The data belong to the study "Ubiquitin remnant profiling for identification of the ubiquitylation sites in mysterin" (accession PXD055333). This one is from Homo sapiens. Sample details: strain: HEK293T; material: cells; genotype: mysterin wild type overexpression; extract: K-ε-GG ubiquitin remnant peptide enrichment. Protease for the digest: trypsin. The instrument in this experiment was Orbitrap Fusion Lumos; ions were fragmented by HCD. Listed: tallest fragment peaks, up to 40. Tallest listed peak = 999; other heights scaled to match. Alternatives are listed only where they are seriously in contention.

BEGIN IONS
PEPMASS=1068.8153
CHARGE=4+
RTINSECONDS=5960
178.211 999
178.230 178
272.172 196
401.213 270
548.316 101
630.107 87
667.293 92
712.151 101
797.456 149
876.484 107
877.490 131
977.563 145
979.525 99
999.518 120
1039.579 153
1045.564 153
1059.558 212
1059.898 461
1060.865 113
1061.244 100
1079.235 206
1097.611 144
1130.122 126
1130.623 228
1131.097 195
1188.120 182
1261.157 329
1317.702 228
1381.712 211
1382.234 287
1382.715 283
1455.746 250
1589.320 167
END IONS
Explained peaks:
| m/z | ion |
|---|---|
| 272.172 | y(2) |
| 548.316 | y(4) |
| 876.484 | y(7) |
| 1130.122 | y(20) 2+ |
| 1261.157 | y(22) 2+ |
| 1317.702 | y(23) 2+ |
| 1381.712 | y(25) 2+ |
| 1059.558 | y(29) 3+ |
| 401.213 | b(3) |
| 797.456 | b(7) |
| 1039.579 | b(9) |
| 1059.898 | y(29) 3+ 13C |
| 1130.623 | y(20) 2+ 13C |
Interpretation: TGK(gg)PLSVELGPGIM(ox)GAIFDGIQRPLSDISSQTQSIYIPR
How sure: 90%
Other possibilities: none
Mods: a diglycine remnant of ubiquitin on K3 and oxidation on M14
Molecular formula: C188H307N51O60S
Explained intensity: 41%
Backbone bonds with an ion: 11 of 38
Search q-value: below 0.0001
Protein match: V-type proton ATPase catalytic subunit A (ATP6V1A, P38606)
Organism: Homo sapiens
Residues whose order the peaks leave open: T1-K3, P4-V7, E8-L9, P11-M14, G15-A16, F18-D19, G20-T32, Q33-I35, Y36-I37, P38-R39